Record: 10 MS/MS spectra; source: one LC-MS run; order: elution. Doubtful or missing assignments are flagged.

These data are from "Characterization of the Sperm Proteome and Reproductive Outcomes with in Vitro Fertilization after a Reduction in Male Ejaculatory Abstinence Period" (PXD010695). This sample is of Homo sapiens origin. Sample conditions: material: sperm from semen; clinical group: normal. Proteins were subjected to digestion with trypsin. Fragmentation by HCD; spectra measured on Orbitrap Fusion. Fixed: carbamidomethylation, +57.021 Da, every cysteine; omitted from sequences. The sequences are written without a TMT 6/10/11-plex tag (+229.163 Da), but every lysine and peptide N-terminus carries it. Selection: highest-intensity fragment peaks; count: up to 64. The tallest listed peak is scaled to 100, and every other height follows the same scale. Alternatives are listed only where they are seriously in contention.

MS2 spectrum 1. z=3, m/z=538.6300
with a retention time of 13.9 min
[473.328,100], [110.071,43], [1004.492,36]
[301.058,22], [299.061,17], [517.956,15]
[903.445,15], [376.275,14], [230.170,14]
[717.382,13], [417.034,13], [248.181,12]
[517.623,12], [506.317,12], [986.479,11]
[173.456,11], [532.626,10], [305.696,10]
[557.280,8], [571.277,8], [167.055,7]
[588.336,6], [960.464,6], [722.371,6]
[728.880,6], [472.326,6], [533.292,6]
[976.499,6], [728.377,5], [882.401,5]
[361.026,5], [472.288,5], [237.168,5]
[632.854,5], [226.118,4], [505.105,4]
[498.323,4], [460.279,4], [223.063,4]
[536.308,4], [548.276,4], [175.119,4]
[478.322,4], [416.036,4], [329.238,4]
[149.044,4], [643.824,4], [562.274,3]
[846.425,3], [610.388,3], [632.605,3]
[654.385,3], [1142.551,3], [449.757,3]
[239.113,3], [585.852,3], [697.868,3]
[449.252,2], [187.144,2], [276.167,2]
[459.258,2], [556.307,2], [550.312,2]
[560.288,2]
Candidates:
  VMQEQ(+0.98)GTHPK [99%]
Monoisotopic mass: 1612.8649 Da; Error: +2.0 ppm; Matched intensity: 55%
Assigned peaks: 473.328 y2, 110.071 H immonium, 1004.492 b7, 903.445 b6, 376.275 y1, 230.170 cleaved tag, 717.382 b4, 986.479 b7-H2O, 532.626 precursor-H2O^3, 305.696 y3^2, 571.277 b8^2, 588.336 b3, 976.499 a7, 237.168 y2^2, 460.279 b2, 329.238 b1, 562.274 b8-H2O^2, 846.425 b5, 610.388 y3, 449.757 y6^2+i, 239.113 internal TH, 449.252 y6^2

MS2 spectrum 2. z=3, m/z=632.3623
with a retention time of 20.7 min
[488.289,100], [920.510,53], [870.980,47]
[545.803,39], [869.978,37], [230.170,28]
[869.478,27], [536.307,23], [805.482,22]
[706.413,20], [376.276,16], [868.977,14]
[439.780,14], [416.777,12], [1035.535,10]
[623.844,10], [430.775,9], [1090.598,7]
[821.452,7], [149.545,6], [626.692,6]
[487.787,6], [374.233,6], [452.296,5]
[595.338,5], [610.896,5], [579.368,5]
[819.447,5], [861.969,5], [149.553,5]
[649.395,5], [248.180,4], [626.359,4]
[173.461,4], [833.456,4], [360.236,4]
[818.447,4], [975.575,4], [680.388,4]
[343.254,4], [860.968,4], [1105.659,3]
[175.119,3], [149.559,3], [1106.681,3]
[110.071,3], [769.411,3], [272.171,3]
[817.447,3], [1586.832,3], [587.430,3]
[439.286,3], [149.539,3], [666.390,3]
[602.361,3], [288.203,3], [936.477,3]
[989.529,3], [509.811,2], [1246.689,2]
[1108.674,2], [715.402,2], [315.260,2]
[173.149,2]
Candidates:
  KCLN(+0.98)DVGICK [99%]
Monoisotopic mass: 1894.0625 Da; Error: +1.4 ppm; Matched intensity: 57%
Assigned peaks: 488.289 b4^2, 920.510 y6, 545.803 b5^2, 230.170 cleaved tag, 536.307 y2, 805.482 y5, 706.413 y4, 376.276 y1, 1035.535 y7, 623.844 b7^2, 430.775 b3^2, 1090.598 b5, 626.692 precursor-NH3^3, 374.233 b2^2, 595.338 b6^2, 649.395 y3, 626.359 precursor-H2O^3, 975.575 b4, 680.388 b8^2, 587.430 b1, 1246.689 b7

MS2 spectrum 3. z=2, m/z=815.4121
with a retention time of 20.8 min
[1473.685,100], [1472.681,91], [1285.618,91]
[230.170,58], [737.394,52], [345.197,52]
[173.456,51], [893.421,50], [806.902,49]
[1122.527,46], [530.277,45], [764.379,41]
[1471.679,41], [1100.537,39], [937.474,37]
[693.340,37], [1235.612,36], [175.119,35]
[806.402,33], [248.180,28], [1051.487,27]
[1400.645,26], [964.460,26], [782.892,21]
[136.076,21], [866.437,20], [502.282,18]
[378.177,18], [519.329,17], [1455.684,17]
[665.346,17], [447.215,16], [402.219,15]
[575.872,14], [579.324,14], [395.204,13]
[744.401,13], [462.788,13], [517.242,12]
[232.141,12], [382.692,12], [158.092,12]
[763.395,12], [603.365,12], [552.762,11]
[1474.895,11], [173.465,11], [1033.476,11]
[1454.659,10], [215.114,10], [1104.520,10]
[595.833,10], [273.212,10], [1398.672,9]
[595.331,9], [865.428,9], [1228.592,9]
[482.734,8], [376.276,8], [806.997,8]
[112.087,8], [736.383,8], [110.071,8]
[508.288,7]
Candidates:
  N(+0.98)GQYAEASALYGR [99%]
Monoisotopic mass: 1628.7997 Da; Error: +6.1 ppm; Matched intensity: 63%
Assigned peaks: 1285.618 y12, 230.170 cleaved tag, 737.394 y7, 345.197 b1, 893.421 b6, 806.902 precursor-H2O^2+i, 1122.527 b9, 530.277 b3, 764.379 b5, 1100.537 y10, 937.474 y9, 693.340 b4, 1235.612 b10, 175.119 y1, 806.402 precursor-H2O^2, 1051.487 b8, 964.460 b7, 136.076 Y immonium, 866.437 y8, 502.282 a3, 378.177 y3-NH3, 1455.684 b12, 665.346 a4, 402.219 b2, 579.324 y5, 395.204 y3, 232.141 y2, 158.092 y1-NH3, 1033.476 b8-H2O, 215.114 y2-NH3, 1104.520 b9-H2O, 1398.672 b11, 865.428 a6, 1228.592 y11, 112.087 R-NH3 immonium, 736.383 a5, 508.288 y4

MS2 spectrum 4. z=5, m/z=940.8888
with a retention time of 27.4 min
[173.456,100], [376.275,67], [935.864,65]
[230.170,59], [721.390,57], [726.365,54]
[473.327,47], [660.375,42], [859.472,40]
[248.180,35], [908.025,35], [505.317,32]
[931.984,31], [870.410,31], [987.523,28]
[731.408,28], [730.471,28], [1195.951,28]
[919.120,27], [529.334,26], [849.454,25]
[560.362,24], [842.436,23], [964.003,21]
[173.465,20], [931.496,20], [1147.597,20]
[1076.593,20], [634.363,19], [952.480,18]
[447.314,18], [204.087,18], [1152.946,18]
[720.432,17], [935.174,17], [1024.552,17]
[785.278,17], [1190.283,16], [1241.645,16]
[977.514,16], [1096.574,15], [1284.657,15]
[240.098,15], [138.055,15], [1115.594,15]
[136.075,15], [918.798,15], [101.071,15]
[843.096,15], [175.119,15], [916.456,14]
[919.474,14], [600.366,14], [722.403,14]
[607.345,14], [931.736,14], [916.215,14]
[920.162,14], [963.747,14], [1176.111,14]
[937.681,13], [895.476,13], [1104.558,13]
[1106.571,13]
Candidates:
  WLMAQQQQELQQKEQELKN(+0.98)HQEEEQQSEEK picked at isotope +1 [35%]
  WLMAQQQQELQQKEQELKNHQ(+0.98)EEEQQSEEK picked at isotope +1 [10%]
  WLMAQQQQELQ(+0.98)QKEQELKNHQEEEQQSEEK picked at isotope +1 [10%]
  WLMAQQQQELQQKEQELKNHQEEEQQSEEK picked at isotope +2 [10%]
Assigned peaks for the leading candidate: 376.275 y1, 230.170 cleaved tag, 721.390 y4, 660.375 b3, 859.472 b5, 505.317 y2, 987.523 b6, 731.408 b4, 529.334 b2, 849.454 y5, 842.436 b5-NH3, 634.363 y3, 1152.946 y22^3, 1241.645 b24^3, 977.514 y6, 1115.594 b7, 101.071 Q immonium, 1106.571 y7

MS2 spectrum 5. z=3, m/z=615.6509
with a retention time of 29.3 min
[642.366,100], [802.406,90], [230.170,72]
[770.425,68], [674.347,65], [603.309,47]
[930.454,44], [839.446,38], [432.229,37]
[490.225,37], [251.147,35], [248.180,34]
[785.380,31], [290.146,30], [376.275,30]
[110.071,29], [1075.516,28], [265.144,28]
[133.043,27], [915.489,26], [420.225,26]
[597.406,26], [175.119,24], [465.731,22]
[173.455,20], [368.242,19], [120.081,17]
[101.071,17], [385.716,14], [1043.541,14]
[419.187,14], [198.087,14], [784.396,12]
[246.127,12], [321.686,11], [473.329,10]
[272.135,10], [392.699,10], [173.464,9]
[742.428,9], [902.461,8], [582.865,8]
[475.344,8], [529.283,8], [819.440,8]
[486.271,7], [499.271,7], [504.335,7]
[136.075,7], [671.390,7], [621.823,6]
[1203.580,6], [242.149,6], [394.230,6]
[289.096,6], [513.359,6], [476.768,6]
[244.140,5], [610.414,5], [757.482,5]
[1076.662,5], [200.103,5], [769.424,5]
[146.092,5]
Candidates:
  DSPIQCIQAIAEN(+0.98)R [98%]
Monoisotopic mass: 1843.9301 Da; Error: +0.4 ppm; Matched intensity: 63%
Assigned peaks: 642.366 b4, 802.406 y7, 230.170 cleaved tag, 770.425 b5, 674.347 y6, 603.309 y5, 930.454 b6, 432.229 b2, 490.225 y4, 785.380 y7-NH3, 290.146 y2, 1075.516 y9, 133.043 C(cam) immonium, 915.489 y8, 175.119 y1, 101.071 Q immonium, 1043.541 b7, 419.187 y3, 784.396 y7-H2O, 272.135 y2-H2O, 392.699 y7-H2O^2, 742.428 a5, 902.461 a6, 529.283 b3, 1203.580 y10, 242.149 internal IQ, 289.096 internal QC, 200.103 internal QA

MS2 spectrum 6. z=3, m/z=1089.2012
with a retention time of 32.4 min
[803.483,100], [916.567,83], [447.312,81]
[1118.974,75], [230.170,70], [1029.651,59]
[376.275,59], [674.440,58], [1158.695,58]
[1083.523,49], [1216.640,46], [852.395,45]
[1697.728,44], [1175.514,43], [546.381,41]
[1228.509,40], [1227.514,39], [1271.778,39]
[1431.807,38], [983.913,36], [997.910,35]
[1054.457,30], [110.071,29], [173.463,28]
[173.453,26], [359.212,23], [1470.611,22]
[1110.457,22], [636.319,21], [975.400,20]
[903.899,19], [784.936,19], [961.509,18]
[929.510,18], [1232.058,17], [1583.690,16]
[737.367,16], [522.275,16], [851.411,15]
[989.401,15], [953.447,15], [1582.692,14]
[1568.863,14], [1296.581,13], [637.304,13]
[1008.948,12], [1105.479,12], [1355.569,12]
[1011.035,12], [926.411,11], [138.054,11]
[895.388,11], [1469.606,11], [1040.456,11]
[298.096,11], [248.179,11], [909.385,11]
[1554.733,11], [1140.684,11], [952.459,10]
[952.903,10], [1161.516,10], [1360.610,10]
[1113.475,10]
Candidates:
  EYNTN(+0.98)TCDQNLNHCLELIEQVAK [45%]
  EYNTNTCDQN(+0.98)LNHCLELIEQVAK [40%]
  EYNTNTCDQNLN(+0.98)HCLELIEQVAK [15%]
Assigned peaks for the leading candidate: 803.483 y5, 916.567 y6, 447.312 y2, 1118.974 b16^2, 230.170 cleaved tag, 1029.651 y7, 376.275 y1, 674.440 y4, 1158.695 y8, 1083.523 precursor-NH3^3, 852.395 b5, 1697.728 b12, 1175.514 b17^2, 546.381 y3, 1228.509 b8, 1271.778 y9, 1431.807 y10, 997.910 b14^2, 1054.457 b15^2, 110.071 H immonium, 359.212 b1, 1470.611 b10, 1110.457 b16-NH3^2, 636.319 b3, 784.936 y11^2, 1232.058 b18^2, 1583.690 b11, 737.367 b4, 522.275 b2, 989.401 b14-NH3^2, 953.447 b6, 1568.863 y11, 1296.581 b19^2, 1011.035 y15-NH3^2, 298.096 internal HC, 909.385 b13-NH3^2, 1140.684 y8-H2O, 1360.610 b20^2, 1113.475 b7

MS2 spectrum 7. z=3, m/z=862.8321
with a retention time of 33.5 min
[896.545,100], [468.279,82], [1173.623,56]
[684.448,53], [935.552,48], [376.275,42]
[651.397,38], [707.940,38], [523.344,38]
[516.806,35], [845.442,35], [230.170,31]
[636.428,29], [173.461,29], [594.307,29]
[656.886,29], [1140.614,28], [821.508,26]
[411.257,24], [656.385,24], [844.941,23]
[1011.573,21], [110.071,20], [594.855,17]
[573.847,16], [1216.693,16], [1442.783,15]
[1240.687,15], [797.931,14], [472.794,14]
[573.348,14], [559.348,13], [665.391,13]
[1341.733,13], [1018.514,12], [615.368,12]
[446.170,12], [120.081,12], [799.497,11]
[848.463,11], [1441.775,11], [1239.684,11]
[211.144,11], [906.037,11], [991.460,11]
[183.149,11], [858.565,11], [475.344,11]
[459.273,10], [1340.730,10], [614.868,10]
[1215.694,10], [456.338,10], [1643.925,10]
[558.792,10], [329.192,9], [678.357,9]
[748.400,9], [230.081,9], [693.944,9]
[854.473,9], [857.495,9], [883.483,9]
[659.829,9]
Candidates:
  LILN(+0.98)HNPLTTVEDPYLFK [90%]
Monoisotopic mass: 2585.4511 Da; Error: +9.0 ppm; Matched intensity: 59%
Assigned peaks: 896.545 y5, 468.279 b6^2, 684.448 b4, 935.552 b6, 376.275 y1, 523.344 y2, 516.806 b7^2, 230.170 cleaved tag, 636.428 y3, 1140.614 y7, 821.508 b5, 411.257 b5^2, 1011.573 y6, 110.071 H immonium, 573.847 b8^2+i, 1442.783 y10+i, 1240.687 y8+i, 573.348 b8^2, 665.391 b10-H2O^2, 1341.733 y9+i, 615.368 b9-H2O^2+i, 120.081 F immonium, 799.497 y4, 1441.775 y10, 1239.684 y8, 211.144 internal PL, 183.149 internal PL-CO, 459.273 b6-H2O^2, 1340.730 y9, 614.868 b9-H2O^2, 456.338 b2, 883.483 y13^2

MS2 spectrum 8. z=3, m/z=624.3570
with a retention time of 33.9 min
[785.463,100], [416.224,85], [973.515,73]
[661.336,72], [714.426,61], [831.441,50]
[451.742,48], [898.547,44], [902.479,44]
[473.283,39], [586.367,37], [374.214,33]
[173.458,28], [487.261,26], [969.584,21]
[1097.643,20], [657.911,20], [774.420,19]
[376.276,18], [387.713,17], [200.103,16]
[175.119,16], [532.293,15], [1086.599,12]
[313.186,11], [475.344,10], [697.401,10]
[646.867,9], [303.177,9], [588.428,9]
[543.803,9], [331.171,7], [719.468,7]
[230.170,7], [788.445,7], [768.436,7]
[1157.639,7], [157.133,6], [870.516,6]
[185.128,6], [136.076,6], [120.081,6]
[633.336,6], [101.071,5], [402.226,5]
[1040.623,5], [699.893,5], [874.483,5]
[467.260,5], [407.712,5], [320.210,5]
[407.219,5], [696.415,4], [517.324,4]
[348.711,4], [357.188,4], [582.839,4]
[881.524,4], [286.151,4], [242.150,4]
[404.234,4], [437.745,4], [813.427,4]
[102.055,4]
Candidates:
  SSQELGAALAQLVAQR [99%]
Monoisotopic mass: 1870.0475 Da; Error: +0.9 ppm; Matched intensity: 68%
Assigned peaks: 785.463 y7, 973.515 b8, 661.336 b4, 714.426 y6, 831.441 b6, 898.547 y8, 902.479 b7, 473.283 y4, 586.367 y5, 374.214 y3, 969.584 y9, 1097.643 y11, 774.420 b5, 200.103 internal AQ, 175.119 y1, 532.293 b3, 1086.599 b9, 313.186 internal LAQ, 697.401 y6-NH3, 303.177 y2, 230.170 cleaved tag, 768.436 y7-NH3, 1157.639 b10, 157.133 internal AL-CO, 185.128 internal AL, 633.336 a4, 101.071 Q immonium, 1040.623 y10, 874.483 a7, 357.188 y3-NH3, 881.524 y8-NH3, 286.151 y2-NH3, 242.150 internal QL, 404.234 b2, 813.427 b6-H2O, 102.055 E immonium

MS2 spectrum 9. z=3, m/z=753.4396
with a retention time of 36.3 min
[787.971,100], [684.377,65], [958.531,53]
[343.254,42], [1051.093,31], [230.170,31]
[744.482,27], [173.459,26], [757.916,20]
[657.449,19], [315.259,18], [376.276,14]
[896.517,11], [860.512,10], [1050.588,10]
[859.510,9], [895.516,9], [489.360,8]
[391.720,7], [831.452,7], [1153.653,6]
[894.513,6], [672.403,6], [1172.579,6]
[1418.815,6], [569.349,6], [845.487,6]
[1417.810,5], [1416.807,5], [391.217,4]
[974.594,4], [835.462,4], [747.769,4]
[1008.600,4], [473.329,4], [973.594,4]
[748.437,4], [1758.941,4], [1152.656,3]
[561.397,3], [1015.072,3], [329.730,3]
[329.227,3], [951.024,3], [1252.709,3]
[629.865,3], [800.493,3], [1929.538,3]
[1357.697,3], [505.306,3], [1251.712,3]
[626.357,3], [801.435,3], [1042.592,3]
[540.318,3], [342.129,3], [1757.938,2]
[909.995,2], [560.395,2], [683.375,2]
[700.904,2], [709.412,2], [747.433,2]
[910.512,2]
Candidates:
  LPEDPLLSGLLDSPALK and a sodium ion in place of a proton (+21.982 Da), position not fixed by the fragments [90%]
Assigned peaks: 787.971 y13^2, 684.377 b4, 958.531 y16^2, 343.254 b1, 230.170 cleaved tag, 744.482 y5, 657.449 y4, 315.259 a1, 376.276 y1, 489.360 y2, 894.513 b6, 569.349 b3, 845.487 y14^2, 747.769 precursor-NH3^3, 329.227 y4^2, 1252.709 y10+i, 1251.712 y10, 626.357 y10^2, 342.129 internal PED, 560.395 y3, 747.433 precursor-H2O^3

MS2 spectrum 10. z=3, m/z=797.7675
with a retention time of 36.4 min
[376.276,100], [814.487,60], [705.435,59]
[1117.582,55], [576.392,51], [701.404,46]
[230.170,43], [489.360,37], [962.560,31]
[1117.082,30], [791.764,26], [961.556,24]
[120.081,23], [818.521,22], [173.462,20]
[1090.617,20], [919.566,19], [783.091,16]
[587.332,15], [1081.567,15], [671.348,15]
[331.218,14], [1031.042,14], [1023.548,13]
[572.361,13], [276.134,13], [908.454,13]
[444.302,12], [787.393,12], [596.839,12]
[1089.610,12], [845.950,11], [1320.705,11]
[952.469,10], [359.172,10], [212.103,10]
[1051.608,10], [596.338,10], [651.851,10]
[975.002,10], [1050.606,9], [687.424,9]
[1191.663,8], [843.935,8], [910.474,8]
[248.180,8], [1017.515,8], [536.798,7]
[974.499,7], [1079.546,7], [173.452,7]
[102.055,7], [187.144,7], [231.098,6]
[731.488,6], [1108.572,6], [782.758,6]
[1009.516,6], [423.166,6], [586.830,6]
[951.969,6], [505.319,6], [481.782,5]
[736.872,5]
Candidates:
  TLQEIFQTEMTIESIK and a sodium ion in place of a proton (+21.982 Da), position not fixed by the fragments [90%]
Assigned peaks: 376.276 y1, 814.487 b5, 705.435 y4, 576.392 y3, 701.404 b4, 230.170 cleaved tag, 489.360 y2, 791.764 precursor-H2O^3, 961.556 b6, 120.081 F immonium, 818.521 y5, 919.566 y6, 331.218 b1, 1031.042 y15^2, 572.361 b3, 276.134 internal FQ, 444.302 b2, 1089.610 b7, 845.950 y12^2, 1051.608 y7+i, 975.002 y14^2+i, 1050.606 y7, 687.424 y4-H2O, 910.474 y13^2, 974.499 y14^2, 102.055 E immonium